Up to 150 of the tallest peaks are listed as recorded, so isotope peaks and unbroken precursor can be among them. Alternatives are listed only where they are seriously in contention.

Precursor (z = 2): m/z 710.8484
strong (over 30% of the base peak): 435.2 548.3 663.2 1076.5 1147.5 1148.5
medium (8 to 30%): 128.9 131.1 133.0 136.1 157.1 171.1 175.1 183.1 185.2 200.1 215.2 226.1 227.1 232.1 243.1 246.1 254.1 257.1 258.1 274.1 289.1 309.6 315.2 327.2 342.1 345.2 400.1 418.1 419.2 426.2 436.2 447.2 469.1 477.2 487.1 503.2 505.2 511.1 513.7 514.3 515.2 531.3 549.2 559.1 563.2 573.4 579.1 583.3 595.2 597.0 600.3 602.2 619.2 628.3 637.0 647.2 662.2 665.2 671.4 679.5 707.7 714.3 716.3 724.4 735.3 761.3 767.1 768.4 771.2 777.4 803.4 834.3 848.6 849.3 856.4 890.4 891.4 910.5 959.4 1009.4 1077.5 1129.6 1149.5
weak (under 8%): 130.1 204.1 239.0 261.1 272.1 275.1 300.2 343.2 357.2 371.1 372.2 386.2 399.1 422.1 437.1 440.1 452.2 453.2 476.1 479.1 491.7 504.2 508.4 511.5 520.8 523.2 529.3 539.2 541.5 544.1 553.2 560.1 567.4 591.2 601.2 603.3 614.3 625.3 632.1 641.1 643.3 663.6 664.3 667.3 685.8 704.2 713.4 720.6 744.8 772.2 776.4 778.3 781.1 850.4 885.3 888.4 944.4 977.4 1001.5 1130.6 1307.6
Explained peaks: 175.1 = y(1) +R; 435.2 = y(3) +PY; 548.3 = y(4) +I; 663.2 = y(5) +D; 776.4 = y(6) +I; 890.4 = y(7) +N; 1076.5 = y(9) +GE; 1147.5 = y(10) +A; 1307.6 = y(11) +C[Carbamidomethyl]; 274.1 = b(2) +IC[Carbamidomethyl]; 345.2 = b(3) +A; 1001.5 = y(8)-18; 1129.6 = y(10)-18; 327.2 = b(3)-18; 246.1 = a(2); 503.2 = a(5); 531.3 = y(4)-17 or b(5); 136.1 = Imm-Y; 436.2 = y(3) isotope; 549.2 = y(4) isotope; 891.4 = y(7) isotope; 1077.5 = y(9) isotope; 1130.6 = y(10)-18 isotope; 1148.5 = y(10) isotope
Match: IC[Carbamidomethyl]AGENIDIPYR (99%)
Elemental formula: C61H97N17O20S
Error: +0.4 ppm
Share of listed intensity explained: 36%
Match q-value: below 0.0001
Observed mass: 1419.682 Da

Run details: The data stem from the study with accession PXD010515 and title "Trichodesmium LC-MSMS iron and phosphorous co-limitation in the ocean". The biological material was derived from Trichodesmium erythraeum IMS101. Proteolysis was carried out with trypsin. These spectra were measured on Orbitrap Fusion. Fragments were measured at unit resolution, so match them within 0.5 m/z.